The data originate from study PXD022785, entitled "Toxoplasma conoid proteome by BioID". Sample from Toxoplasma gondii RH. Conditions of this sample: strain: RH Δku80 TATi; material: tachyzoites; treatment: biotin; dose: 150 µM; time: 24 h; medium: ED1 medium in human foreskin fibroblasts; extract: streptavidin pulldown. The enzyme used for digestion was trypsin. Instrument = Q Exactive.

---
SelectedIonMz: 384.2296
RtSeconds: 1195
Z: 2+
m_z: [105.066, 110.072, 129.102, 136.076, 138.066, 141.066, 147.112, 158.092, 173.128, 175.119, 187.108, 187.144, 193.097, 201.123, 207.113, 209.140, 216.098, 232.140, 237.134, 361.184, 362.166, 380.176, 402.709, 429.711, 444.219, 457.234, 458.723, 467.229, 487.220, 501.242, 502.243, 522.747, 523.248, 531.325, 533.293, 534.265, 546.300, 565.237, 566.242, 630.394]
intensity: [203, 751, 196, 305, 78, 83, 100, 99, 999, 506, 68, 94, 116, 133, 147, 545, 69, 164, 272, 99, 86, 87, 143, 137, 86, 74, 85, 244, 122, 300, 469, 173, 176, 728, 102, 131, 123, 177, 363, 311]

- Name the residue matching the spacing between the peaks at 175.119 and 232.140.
  Gap 57.021: glycine (G), residue mass 57.021.

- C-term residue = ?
  R (arginine).

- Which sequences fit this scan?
  HVSVIGR
Est. probability: 95%
Runners-up: none close

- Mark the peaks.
  110.072	imm H
158.092	y1-NH3
175.119	y1
209.140	a2
232.140	y2
237.134	b2
531.325	y5
630.394	y6

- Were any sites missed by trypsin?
  Count: 0.

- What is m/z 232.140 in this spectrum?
  That peak, m/z 232.140, is y2: the last 2 residues (GR), charge 1+.

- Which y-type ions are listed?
  y1, y2, y5 and y6.

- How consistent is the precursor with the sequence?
  The calculated value is m/z 384.2298, and the resulting error is -0.4 ppm.